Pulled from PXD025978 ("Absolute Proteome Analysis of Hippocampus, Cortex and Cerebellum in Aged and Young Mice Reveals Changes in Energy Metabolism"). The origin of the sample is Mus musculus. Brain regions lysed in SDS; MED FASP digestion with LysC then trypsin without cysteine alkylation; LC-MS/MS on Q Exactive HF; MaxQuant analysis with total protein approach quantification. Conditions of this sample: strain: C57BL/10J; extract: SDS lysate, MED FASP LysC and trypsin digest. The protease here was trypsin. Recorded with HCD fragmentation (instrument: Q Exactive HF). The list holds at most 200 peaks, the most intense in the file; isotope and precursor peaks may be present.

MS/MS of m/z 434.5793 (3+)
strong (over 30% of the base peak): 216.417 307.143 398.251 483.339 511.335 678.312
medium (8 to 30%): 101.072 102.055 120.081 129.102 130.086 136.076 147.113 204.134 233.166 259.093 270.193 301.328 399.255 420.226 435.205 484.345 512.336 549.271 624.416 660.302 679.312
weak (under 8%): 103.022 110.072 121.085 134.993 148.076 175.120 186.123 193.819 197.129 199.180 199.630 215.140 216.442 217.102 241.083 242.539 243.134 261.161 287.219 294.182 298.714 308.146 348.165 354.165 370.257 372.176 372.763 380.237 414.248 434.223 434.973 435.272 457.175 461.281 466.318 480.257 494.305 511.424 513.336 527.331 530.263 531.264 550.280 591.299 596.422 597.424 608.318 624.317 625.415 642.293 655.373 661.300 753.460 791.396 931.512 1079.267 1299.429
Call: RLQLIEELCGK
Chance of being right: 99%
Next best: none found
Elemental formula: C56H100N16O17S
Calculated monoisotopic mass: 1300.7173 Da
Cleavages seen: 9 of 10
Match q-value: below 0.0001
Protein: Nesprin-1 (Syne1, Q6ZWR6)
Protein positions: 1077-1087
Precursor neutral mass: 1300.716 Da
Peak labels: 101.072 -> imm Q, 102.055 -> imm E, 129.102 -> y1-H2O, 130.086 -> y1-NH3, 147.113 -> y1, 186.123 -> y2-H2O, 199.630 -> b3^2, 204.134 -> y2, 215.140 -> internal IE-CO, 217.102 -> internal LC, 241.083 -> internal EE-H2O, 243.134 -> internal IE, 259.093 -> internal EE, 270.193 -> b2, 307.143 -> y3, 308.146 -> y3 isotope, 354.165 -> internal IEE-H2O, 370.257 -> a3, 372.176 -> internal IEE, 380.237 -> b3-H2O, 398.251 -> b3, 399.255 -> b3 isotope, 420.226 -> y4, 483.339 -> a4, 484.345 -> a4 isotope, 494.305 -> b4-NH3, 511.335 -> b4, 512.336 -> b4 isotope, 513.336 -> b4 2nd isotope, 531.264 -> y5-H2O, 549.271 -> y5, 596.422 -> a5, 597.424 -> a5 isotope, 624.416 -> b5, 625.415 -> b5 isotope, 660.302 -> y6-H2O, 661.300 -> y6-H2O isotope, 678.312 -> y6, 679.312 -> y6 isotope, 753.460 -> b6, 791.396 -> y7